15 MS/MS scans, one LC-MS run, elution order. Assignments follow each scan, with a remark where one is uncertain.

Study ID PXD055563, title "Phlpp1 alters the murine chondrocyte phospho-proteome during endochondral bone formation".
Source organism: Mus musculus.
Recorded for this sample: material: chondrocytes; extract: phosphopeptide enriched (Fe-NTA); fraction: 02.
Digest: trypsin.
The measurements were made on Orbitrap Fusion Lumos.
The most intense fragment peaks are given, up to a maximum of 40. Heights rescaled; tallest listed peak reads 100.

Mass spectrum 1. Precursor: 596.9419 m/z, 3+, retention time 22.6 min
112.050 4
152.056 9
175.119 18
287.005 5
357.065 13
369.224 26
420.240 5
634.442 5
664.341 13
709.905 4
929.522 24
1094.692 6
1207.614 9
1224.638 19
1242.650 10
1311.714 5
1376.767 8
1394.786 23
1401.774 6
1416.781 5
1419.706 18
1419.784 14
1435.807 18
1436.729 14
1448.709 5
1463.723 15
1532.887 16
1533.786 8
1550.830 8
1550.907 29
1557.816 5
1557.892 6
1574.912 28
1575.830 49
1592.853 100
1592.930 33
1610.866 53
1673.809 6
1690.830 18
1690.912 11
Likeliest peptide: (tmtpro)-RRDQS(ph)PES(ph)PPR
Posterior probability: 90%
Elemental formula: C61[13C]7H116N22[15N]2O28P2
Explained intensity: 12%
Bonds covered: 2 of 10
Protein match: Neuroendocrine secretory protein 55 (Gnas, Q9Z0F1)
Peak labels: 369.224 -> y3, 929.522 -> b5-H3PO4, 175.119 -> y1, 664.341 -> y6-H3PO4

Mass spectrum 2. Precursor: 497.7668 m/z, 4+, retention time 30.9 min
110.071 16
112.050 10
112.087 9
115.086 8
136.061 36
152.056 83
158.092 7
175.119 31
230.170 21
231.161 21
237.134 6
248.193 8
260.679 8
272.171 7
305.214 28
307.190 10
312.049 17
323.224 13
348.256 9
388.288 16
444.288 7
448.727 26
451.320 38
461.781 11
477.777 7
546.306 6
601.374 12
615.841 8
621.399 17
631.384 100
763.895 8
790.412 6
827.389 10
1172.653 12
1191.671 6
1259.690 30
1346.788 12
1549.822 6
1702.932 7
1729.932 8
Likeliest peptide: (tmtpro)-RST(ph)PAPREEEK(tmtpro)
Posterior probability: 70%
Alternatives: (tmtpro)-RS(ph)TPAPREEEK(tmtpro) (prob. 20%)
Protein match: E3 ubiquitin-protein ligase UBR5 (Ubr5, Q80TP3)
Peak labels (first sequence): 631.384 -> b3-H3PO4, 451.320 -> y1, 1259.690 -> y8, 305.214 -> tag ion, 231.161 -> b1++, 112.087 -> immonium R-NH3, 546.306 -> y6++

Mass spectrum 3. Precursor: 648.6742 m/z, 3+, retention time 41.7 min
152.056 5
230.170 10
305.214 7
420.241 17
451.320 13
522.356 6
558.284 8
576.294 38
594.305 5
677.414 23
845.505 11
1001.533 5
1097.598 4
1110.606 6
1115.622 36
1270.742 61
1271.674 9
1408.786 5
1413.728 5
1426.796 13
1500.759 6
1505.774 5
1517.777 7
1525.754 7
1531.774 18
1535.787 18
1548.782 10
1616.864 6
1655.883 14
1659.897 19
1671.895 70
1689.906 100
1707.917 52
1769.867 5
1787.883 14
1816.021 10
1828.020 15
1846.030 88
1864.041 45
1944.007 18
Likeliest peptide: (tmtpro)-DSS(ph)PATRPAPEK(tmtpro)
Posterior probability: 55%
Alternatives: (tmtpro)-DSSPAT(ph)RPAPEK(tmtpro) (prob. 25%); (tmtpro)-DS(ph)SPATRPAPEK(tmtpro) (prob. 5%)
Protein match: Centrosomal protein of 170 kDa protein B (Cep170b, Q80U49)
Peak labels (first sequence): 1270.742 -> y9, 576.294 -> b3-H3PO4, 677.414 -> y3, 1944.007 -> precursor, 420.241 -> b1, 451.320 -> y1, 1426.796 -> y11-H3PO4, 845.505 -> y5, 305.214 -> tag ion, 1001.533 -> b7-H3PO4

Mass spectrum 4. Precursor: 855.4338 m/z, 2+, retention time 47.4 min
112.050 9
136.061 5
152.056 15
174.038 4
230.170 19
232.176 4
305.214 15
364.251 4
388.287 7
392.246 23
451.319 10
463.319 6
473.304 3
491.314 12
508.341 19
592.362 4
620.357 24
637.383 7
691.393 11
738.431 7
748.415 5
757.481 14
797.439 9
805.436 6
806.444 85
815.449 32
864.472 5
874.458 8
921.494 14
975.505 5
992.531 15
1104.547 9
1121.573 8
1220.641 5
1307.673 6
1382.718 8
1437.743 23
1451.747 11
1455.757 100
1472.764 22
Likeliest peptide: (tmtpro)-SVEAGGS(ph)TEGK(tmtpro)
Posterior probability: 98%
Elemental formula: C56[13C]14H119N14[15N]4O28P
Explained intensity: 52%
Bonds covered: 10 of 10
Protein match: Solute carrier family 23 member 2 (Slc23a2, Q9EPR4)
Peak labels: 806.444 -> precursor-H3PO4++, 620.357 -> b3, 392.246 -> b1, 508.341 -> y2, 992.531 -> y8-H3PO4, 305.214 -> tag ion, 921.494 -> y7-H3PO4, 491.314 -> b2, 691.393 -> b4, 451.319 -> y1, 1104.547 -> b9-H3PO4, 1121.573 -> y9-H3PO4, 874.458 -> b7-H3PO4, 637.383 -> y3, 738.431 -> y4, 463.319 -> a2, 805.436 -> b6, 864.472 -> y6-H3PO4, 748.415 -> b5, 1220.641 -> y10-H3PO4, 975.505 -> b8-H3PO4, 592.362 -> a3, 364.251 -> a1, 473.304 -> b2-H2O

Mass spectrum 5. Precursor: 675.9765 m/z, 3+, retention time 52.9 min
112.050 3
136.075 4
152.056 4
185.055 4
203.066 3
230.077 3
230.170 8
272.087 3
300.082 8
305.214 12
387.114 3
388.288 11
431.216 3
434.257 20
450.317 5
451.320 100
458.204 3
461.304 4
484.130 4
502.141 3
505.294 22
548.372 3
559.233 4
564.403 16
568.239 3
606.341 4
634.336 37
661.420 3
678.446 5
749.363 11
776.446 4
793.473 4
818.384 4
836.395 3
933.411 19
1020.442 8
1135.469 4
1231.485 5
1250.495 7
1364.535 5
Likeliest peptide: (tmtpro)-EAEDSDS(ph)DDNIK(tmtpro)
Posterior probability: 75%
Alternatives: (tmtpro)-EAEDS(ph)DSDDNIK(tmtpro) (prob. 20%)
Protein match: Protein IWS1 homolog (Iws1, Q8C1D8)
Peak labels (first sequence): 451.320 -> y1, 634.336 -> b3, 505.294 -> b2, 434.257 -> b1, 933.411 -> b6-H2O, 564.403 -> y2, 305.214 -> tag ion, 749.363 -> b4, 1020.442 -> b7-H3PO4, 1250.495 -> b9-H3PO4, 1364.535 -> b10-H3PO4, 678.446 -> y3, 776.446 -> y4-NH3, 606.341 -> a3, 818.384 -> b5-H2O, 793.473 -> y4, 1135.469 -> b8-H3PO4, 185.055 -> int DS-H2O, 203.066 -> int DS, 661.420 -> y3-NH3, 836.395 -> b5, 230.077 -> int DN

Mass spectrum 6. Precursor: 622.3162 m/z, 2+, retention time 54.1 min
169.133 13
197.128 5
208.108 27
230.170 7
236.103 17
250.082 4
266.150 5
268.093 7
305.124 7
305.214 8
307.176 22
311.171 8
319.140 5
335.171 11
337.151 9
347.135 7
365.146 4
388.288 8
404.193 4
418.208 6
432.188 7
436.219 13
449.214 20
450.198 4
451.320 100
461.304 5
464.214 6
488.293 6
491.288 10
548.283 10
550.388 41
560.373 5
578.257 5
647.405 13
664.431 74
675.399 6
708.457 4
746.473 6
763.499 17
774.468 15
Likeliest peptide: (ac)-SSS(ph)PVNVK(tmtpro)
Posterior probability: 70%
Alternatives: (ac)-SS(ph)SPVNVK(tmtpro) (prob. 20%); (ac)-S(ph)SSPVNVK(tmtpro) (prob. 5%)
Protein match: Heterogeneous nuclear ribonucleoprotein U (Hnrnpu, Q8VEK3)
Peak labels (first sequence): 451.320 -> y1, 664.431 -> y3, 550.388 -> y2, 763.499 -> y4, 169.133 -> int PV-CO, 647.405 -> y3-NH3, 305.214 -> tag ion, 311.171 -> int PVN, 746.473 -> y4-NH3, 197.128 -> int PV

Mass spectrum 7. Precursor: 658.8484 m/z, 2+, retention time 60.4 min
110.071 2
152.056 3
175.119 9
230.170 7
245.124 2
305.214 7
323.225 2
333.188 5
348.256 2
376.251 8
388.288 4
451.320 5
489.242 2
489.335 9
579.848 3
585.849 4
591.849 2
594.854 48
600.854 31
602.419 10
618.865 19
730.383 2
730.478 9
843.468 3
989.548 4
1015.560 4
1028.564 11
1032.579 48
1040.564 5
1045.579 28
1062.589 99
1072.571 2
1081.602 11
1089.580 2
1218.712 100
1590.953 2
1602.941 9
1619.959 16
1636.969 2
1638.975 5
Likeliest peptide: (tmtpro)-ALLQSS(ph)ASR
Posterior probability: 50%
Alternatives: (tmtpro)-ALLQS(ph)SASR (prob. 35%)
Protein match: Proliferation-associated protein 2G4 (Pa2g4, P50580)
Peak labels (first sequence): 602.419 -> b3, 730.478 -> b4, 489.335 -> b2, 175.119 -> y1, 376.251 -> b1, 305.214 -> tag ion, 333.188 -> y3, 843.468 -> y8-H3PO4, 730.383 -> y7-H3PO4, 489.242 -> y5-H3PO4, 348.256 -> a1, 245.124 -> y2-NH3

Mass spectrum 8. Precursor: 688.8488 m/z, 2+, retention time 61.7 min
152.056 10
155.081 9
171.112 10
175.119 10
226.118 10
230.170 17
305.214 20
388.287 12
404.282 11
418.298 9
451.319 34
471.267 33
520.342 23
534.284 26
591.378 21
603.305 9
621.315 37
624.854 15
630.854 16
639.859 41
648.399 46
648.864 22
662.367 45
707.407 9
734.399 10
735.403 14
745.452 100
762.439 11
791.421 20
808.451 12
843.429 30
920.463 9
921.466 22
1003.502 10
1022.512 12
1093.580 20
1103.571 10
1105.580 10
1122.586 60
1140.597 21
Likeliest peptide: (tmtpro)-VFTSS(ph)PQAR
Posterior probability: 65%
Alternatives: (tmtpro)-VFTS(ph)SPQAR (prob. 15%); (tmtpro)-VFT(ph)SSPQAR (prob. 10%)
Protein match: DNA-directed RNA polymerase I subunit RPA34 (Polr1g, Q76KJ5)
Peak labels (first sequence): 639.859 -> precursor-H3PO4++, 471.267 -> y4, 305.214 -> tag ion, 808.451 -> b5-H3PO4, 404.282 -> b1, 1003.502 -> b6, 175.119 -> y1

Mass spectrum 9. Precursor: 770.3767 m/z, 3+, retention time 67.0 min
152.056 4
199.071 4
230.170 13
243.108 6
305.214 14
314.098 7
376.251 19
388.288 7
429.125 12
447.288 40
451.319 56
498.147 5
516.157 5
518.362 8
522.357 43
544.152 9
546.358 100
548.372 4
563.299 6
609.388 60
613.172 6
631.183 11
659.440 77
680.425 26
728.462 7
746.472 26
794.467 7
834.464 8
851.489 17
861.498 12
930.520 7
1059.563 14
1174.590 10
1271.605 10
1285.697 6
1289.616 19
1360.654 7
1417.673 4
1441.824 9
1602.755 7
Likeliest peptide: (tmtpro)-AAVLSDS(ph)EDDAGNASAK(tmtpro)
Posterior probability: 99%
Elemental formula: C80[13C]14H156N21[15N]4O39P
Explained intensity: 83%
Bonds covered: 12 of 16
Protein match: Protein IWS1 homolog (Iws1, Q8C1D8)
Peak labels: 546.358 -> b3, 659.440 -> b4, 609.388 -> y3, 451.319 -> y1, 522.357 -> y2, 447.288 -> b2, 746.472 -> b5, 680.425 -> y4, 1289.616 -> b10-H3PO4, 376.251 -> b1, 851.489 -> y6, 1059.563 -> b8-H3PO4, 305.214 -> tag ion, 861.498 -> b6, 1174.590 -> b9-H3PO4, 834.464 -> y6-NH3, 518.362 -> a3, 728.462 -> b5-H2O, 930.520 -> b7-H3PO4, 1602.755 -> b14-H3PO4, 1360.654 -> b11-H3PO4, 794.467 -> y5, 243.108 -> int AGN, 1417.673 -> b12-H3PO4

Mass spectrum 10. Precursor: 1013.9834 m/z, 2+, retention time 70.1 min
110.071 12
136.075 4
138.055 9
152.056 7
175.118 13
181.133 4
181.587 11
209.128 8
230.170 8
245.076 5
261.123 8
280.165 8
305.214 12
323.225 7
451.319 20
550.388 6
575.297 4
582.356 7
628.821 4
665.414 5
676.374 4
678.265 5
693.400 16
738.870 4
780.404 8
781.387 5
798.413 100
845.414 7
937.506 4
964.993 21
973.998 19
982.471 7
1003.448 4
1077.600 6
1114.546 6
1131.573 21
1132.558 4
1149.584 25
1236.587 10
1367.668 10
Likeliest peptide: (tmtpro)-YRS(ph)PEPDPYLSYR
Posterior probability: 85%
Elemental formula: C83[13C]7H133N20[15N]2O29P
Explained intensity: 50%
Bonds covered: 4 of 12
Protein match: Dual specificity protein kinase CLK3 (Clk3, O35492)
Peak labels: 798.413 -> y6, 1131.573 -> b7-H3PO4, 964.993 -> precursor-H3PO4++, 693.400 -> b3-H3PO4, 175.118 -> y1, 305.214 -> tag ion, 1236.587 -> y10, 780.404 -> y6-H2O, 261.123 -> int PY, 1114.546 -> b6, 781.387 -> y6-NH3, 136.075 -> immonium Y

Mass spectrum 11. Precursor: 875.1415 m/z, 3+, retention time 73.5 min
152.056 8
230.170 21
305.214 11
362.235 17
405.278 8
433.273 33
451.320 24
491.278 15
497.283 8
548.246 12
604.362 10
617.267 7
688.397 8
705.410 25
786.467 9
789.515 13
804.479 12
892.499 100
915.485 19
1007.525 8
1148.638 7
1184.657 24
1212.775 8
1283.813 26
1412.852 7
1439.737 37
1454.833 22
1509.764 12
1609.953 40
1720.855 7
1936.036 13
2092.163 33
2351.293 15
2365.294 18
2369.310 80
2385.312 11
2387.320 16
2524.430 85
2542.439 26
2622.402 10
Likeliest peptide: (tmtpro)-GAPSASAS(ph)PTEAGPLRPQIK(tmtpro)
Posterior probability: 45%
Alternatives: (tmtpro)-GAPSAS(ph)ASPTEAGPLRPQIK(tmtpro) (prob. 40%)
Protein match: Transcription factor SOX-8 (Sox8, Q04886)
Peak labels (first sequence): 433.273 -> b2, 1283.813 -> y9, 451.320 -> y1, 915.485 -> b8-H3PO4, 362.235 -> b1, 789.515 -> y4, 1936.036 -> y15, 305.214 -> tag ion, 405.278 -> a2, 688.397 -> b5, 1212.775 -> y8, 1412.852 -> y10

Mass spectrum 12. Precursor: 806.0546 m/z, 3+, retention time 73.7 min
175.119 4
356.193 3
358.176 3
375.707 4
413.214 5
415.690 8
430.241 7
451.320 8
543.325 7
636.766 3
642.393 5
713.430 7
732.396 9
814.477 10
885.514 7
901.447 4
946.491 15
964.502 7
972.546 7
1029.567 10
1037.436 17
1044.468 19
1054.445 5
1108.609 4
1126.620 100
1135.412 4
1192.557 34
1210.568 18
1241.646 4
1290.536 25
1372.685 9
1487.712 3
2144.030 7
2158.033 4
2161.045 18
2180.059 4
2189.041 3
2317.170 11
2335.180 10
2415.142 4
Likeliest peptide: (tmtpro)-S(ph)RSDVDMDPGSATAVLGPTR
Posterior probability: 60%
Alternatives: (tmtpro)-SRS(ph)DVDMDPGSATAVLGPTR (prob. 40%)
Peak labels (first sequence): 1126.620 -> y12, 1192.557 -> b8-H3PO4, 1290.536 -> b8, 1044.468 -> b6, 946.491 -> b6-H3PO4, 1029.567 -> y11, 814.477 -> y8, 732.396 -> b4-H3PO4, 1372.685 -> y14, 415.690 -> b4++, 543.325 -> y5, 430.241 -> y4, 713.430 -> y7, 885.514 -> y9, 972.546 -> y10, 413.214 -> y4-NH3, 642.393 -> y6, 1108.609 -> y12-H2O, 1241.646 -> y13, 175.119 -> y1, 356.193 -> y3-NH3, 636.766 -> b8-H2O++, 358.176 -> b3++, 1487.712 -> y15

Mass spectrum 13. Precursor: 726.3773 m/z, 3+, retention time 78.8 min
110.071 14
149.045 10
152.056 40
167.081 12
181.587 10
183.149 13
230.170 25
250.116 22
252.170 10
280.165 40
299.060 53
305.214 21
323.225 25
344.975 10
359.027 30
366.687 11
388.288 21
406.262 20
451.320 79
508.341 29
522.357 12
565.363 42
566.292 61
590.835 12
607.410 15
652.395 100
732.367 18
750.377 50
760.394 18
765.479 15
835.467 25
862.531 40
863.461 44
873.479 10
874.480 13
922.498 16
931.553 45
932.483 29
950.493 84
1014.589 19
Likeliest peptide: (tmtpro)-TC(cam)PSLSPTS(ph)PLSNK(tmtpro)
Posterior probability: 95%
Elemental formula: C78[13C]14H156N19[15N]4O32PS
Explained intensity: 59%
Bonds covered: 10 of 13
Protein match: E3 SUMO-protein ligase PIAS1 (Pias1, O88907)
Peak labels: 652.395 -> y3, 950.493 -> b6, 451.320 -> y1, 566.292 -> b2, 750.377 -> b4, 931.553 -> y6-H3PO4, 863.461 -> b5, 565.363 -> y2, 862.531 -> y5, 932.483 -> b6-H2O, 835.467 -> a5, 305.214 -> tag ion, 406.262 -> b1, 732.367 -> b4-H2O, 922.498 -> a6, 765.479 -> y4

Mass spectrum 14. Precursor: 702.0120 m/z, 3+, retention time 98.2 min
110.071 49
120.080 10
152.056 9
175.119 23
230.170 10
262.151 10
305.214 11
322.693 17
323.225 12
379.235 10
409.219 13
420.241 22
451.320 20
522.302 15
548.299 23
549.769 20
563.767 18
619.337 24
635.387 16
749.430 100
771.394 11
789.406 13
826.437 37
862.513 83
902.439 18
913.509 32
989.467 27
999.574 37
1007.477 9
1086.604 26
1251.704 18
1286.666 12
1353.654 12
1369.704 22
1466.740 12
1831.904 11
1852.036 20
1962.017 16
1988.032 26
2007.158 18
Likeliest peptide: (tmtpro)-DQATS(ph)MSHINLLFSR
Posterior probability: 80%
Alternatives: (tmtpro)-DQAT(ph)SMSHINLLFSR (prob. 20%)
Protein match: Family with sequence similarity 171, member A1 (Fam171a1, A2ATK9)
Peak labels (first sequence): 749.430 -> y6, 862.513 -> y7, 110.071 -> immonium H, 999.574 -> y8, 1086.604 -> y9, 619.337 -> b3, 548.299 -> b2, 175.119 -> y1, 420.241 -> b1, 635.387 -> y5, 522.302 -> y4, 409.219 -> y3, 789.406 -> b5-H3PO4, 1286.666 -> y11-H3PO4, 305.214 -> tag ion, 262.151 -> y2, 120.080 -> immonium F, 1007.477 -> b7-H3PO4

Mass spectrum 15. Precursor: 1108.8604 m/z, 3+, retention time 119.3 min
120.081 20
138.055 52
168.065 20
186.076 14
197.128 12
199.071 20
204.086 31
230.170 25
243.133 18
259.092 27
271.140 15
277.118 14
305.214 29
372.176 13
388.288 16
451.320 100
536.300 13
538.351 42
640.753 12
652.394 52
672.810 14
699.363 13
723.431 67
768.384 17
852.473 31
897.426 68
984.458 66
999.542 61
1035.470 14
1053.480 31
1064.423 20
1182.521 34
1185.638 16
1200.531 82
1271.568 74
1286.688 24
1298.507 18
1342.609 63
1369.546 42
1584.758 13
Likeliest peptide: (tmtpro)-GSSYS(ph)ESSEAAQLEEVTSVFEANSK(tmtpro)
Posterior probability: 95%
Elemental formula: C126[13C]14H221N30[15N]4O56P
Explained intensity: 77%
Bonds covered: 12 of 24
Protein match: Wings apart-like protein homolog (Wapl, Q65Z40)
Peak labels: 451.320 -> y1, 1200.531 -> b9-H3PO4, 1271.568 -> b10-H3PO4, 897.426 -> b6-H3PO4, 723.431 -> y4, 984.458 -> b7-H3PO4, 1342.609 -> b11-H3PO4, 999.542 -> y6, 652.394 -> y3, 538.351 -> y2, 1369.546 -> b10, 852.473 -> y5, 305.214 -> tag ion, 259.092 -> int EE, 1286.688 -> y9, 120.081 -> immonium F, 1064.423 -> b7-H2O, 243.133 -> int LE, 1298.507 -> b9, 768.384 -> b5-H3PO4, 1185.638 -> y8, 271.140 -> int AAQ, 277.118 -> int FE, 536.300 -> b3, 699.363 -> b4, 372.176 -> int LEE